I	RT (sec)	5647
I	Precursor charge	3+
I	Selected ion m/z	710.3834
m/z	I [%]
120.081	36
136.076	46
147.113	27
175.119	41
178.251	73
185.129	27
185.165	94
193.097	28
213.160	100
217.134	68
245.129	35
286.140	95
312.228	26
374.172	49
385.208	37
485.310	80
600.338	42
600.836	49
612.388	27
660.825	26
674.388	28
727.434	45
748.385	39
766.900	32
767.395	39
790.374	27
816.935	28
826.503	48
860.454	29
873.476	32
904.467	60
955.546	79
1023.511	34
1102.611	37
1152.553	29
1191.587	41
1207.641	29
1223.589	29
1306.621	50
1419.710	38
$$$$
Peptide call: ADVVLVILDGTEGVTEQDKK
Probability correct: 0.90
Monoisotopic mass: 2128.1263 Da
Matched intensity: 29%
Bond coverage: 9 of 19
Explained peaks: y1 = 147.113; b3 = 286.140; int. VVL = 312.228; b4 = 385.208; y6 = 748.385; y14²⁺ = 766.900; y14²⁺ isotope = 767.395; y8 = 904.467; y11 = 1191.587; b12-H2O = 1207.641; y12 = 1306.621; y13 = 1419.710

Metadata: Species of origin: Moorella thermoacetica ATCC 39073. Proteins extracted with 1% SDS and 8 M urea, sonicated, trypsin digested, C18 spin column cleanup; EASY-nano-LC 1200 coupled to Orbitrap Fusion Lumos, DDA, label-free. Conditions of this sample: strain: ATCC 39073. The protease used was trypsin. Fragmentation was carried out by HCD, with Orbitrap Fusion Lumos as the instrument.